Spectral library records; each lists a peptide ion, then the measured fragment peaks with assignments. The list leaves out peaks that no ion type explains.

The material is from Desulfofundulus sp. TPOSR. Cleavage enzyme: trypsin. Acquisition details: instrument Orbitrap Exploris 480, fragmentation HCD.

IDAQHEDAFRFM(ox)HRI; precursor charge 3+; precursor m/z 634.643
110.072 39% [Imm-H]
201.125 29% [a2]
229.119 60% [b2]
300.159 13% [b3]
515.293 22% [y8-CH4SO^2+]
547.284 29% [y8^2+]
558.606 52% [y13^3+]
572.803 14% [y9-CH4SO^2+]
596.948 100% [y14^3+]
604.803 24% [y9^2+]
613.307 55% [precursor-CH4SO^3+]
628.976 27% [precursor-NH3^3+]
637.330 26% [y10-CH4SO^2+]
669.326 51% [y10^2+]
705.857 66% [y11-CH4SO^2+]
737.856 97% [y11^2+]
801.888 18% [y12^2+]
805.401 42% [y13-CH4SO^2+]
837.407 41% [y13^2+]
862.921 52% [y14-CH4SO^2+]
886.410 13% [y14-NH3^2+]
894.925 48% [y14^2+]
Posterior probability: 99%

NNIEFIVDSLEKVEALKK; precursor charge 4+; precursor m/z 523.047
120.081 19% [Imm-F]
129.103 41% [y1-H2O]
130.087 8% [y1-NH3]
147.114 16% [y1]
212.067 9% [b2-NH3]
215.104 10% [internal-VD]
215.141 6% [internal-IE-CO]
229.094 24% [b2]
243.135 7% [internal-IE]
275.209 12% [y2]
302.136 5% [internal-VDS]
325.153 8% [b3-NH3]
342.179 21% [b3]
388.294 4% [y3]
390.206 9% [internal-IEF]
454.197 7% [b4-NH3]
459.330 7% [y4]
463.791 6% [y8-H2O^2+]
471.223 26% [b4]
472.794 11% [y8^2+]
529.336 13% [y9^2+]
572.853 41% [y10^2+]
588.376 11% [y5]
600.285 5% [b5-H2O]
601.266 13% [b5-NH3]
618.294 31% [b5]
621.363 14% [y11-H2O^2+]
630.366 100% [y11^2+]
670.894 14% [y12-H2O^2+]
679.901 74% [y12^2+]
687.448 16% [y6]
714.347 9% [b6-NH3]
731.377 13% [b6]
736.441 7% [y13^2+]
736.948 11% [y13^2+ M+1]
815.540 14% [y7]
944.584 10% [y8]
1144.689 4% [y10]
Posterior probability: 99%

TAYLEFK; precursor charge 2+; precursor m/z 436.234
102.056 1% [Imm-E]
120.081 4% [Imm-F]
129.103 12% [y1-H2O]
130.087 4% [y1-NH3]
136.076 36% [Imm-Y]
145.098 100% [a2]
147.114 10% [y1]
155.082 2% [b2-H2O]
173.093 36% [b2]
207.114 4% [internal-AY-CO]
215.140 1% [internal-LE-CO]
235.108 3% [internal-AY]
243.134 5% [internal-LE]
249.126 2% [internal-EF-CO]
276.172 5% [y2-H2O]
277.119 1% [internal-EF]
277.155 12% [y2-NH3]
294.182 40% [y2]
318.147 3% [b3-H2O]
336.157 4% [b3]
348.194 2% [internal-AYL]
350.190 3% [y5^2+]
390.204 2% [internal-LEF]
405.215 18% [y3-H2O]
406.200 14% [y3-NH3]
423.226 17% [y3]
449.241 1% [b4]
477.235 3% [internal-AYLE]
536.310 29% [y4]
553.272 2% [internal-YLEF]
681.362 1% [y5-H2O]
699.374 74% [y5]
770.411 22% [y6]
Posterior probability: 99%

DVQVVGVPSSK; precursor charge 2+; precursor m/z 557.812
101.071 26% [Imm-Q]
129.103 22% [y1-H2O]
130.087 16% [y1-NH3]
147.113 24% [y1]
187.109 54% [a2]
200.140 13% [internal-VQ-CO]
215.104 30% [b2]
228.135 14% [internal-VQ]
234.147 6% [y2]
256.166 3% [internal-VVG]
321.176 3% [y3]
325.151 3% [b3-H2O]
327.203 3% [internal-VQV]
343.163 60% [b3]
400.222 7% [y4-H2O]
418.231 100% [y4]
441.757 30% [y9-H2O^2+]
442.232 23% [b4]
517.301 7% [y5]
574.322 53% [y6]
673.390 74% [y7]
772.459 35% [y8]
883.493 10% [y9-NH3]
900.513 13% [y9]
Posterior probability: 99%